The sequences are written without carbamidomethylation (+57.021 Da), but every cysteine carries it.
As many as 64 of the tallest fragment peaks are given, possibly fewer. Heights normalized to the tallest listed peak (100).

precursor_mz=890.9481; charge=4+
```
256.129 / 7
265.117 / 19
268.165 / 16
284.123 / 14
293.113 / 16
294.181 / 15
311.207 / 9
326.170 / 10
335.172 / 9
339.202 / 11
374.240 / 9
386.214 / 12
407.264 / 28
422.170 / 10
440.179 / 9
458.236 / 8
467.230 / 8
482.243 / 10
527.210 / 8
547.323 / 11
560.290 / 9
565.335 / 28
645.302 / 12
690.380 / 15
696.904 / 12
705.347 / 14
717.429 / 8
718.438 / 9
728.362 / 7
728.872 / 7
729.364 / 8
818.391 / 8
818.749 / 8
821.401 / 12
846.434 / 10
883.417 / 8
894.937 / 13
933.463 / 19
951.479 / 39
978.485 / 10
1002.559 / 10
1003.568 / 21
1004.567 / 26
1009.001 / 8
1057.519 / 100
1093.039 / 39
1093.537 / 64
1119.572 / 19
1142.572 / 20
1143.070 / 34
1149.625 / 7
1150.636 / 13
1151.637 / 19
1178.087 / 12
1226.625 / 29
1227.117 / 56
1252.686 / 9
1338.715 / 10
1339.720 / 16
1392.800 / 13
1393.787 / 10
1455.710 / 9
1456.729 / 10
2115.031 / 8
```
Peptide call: SAPPVLPADSSSPAVAPDLFWGTYRPHVYFGMK
Reliability: 0.99
PTMs: none
Formula: C167H242N40O45S
Precursor mass error: +1.0 ppm
Backbone bonds with an ion: 16 of 32
Taxon: Homo sapiens
Precursor neutral mass: 3559.763 Da
Order taken from the database: S1-P3, P4-L6, P7-S12, G22-R25, P26-V28, G31-K33
Peak assignments: 335.172 y(3), 482.243 y(4), 645.302 y(5), 978.485 y(8), 1455.710 y(12), 728.362 y(12) 2+, 821.401 y(13) 2+, 894.937 y(14) 2+, 951.479 y(15) 2+, 1009.001 y(16) 2+, 1057.519 y(17) 2+, 705.347 y(17) 3+, 1093.039 y(18) 2+, 1142.572 y(19) 2+, 1178.087 y(20) 2+, 1226.625 y(21) 2+, 256.129 b(3), 565.335 b(6), 547.323 b(6)-H2O, 268.165 PAV internal, 284.123 PAD internal, 294.181 PPV internal, 326.170 PDL internal, 339.202 PAVA internal, 407.264 PPVL internal, 467.230 VYFG internal, 1093.537 y(18) 2+ 13C, 1143.070 y(19) 2+ 13C, 1227.117 y(21) 2+ 13C

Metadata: Sample from Homo sapiens. The sample: strain: LoVo. Ions fragmented via HCD.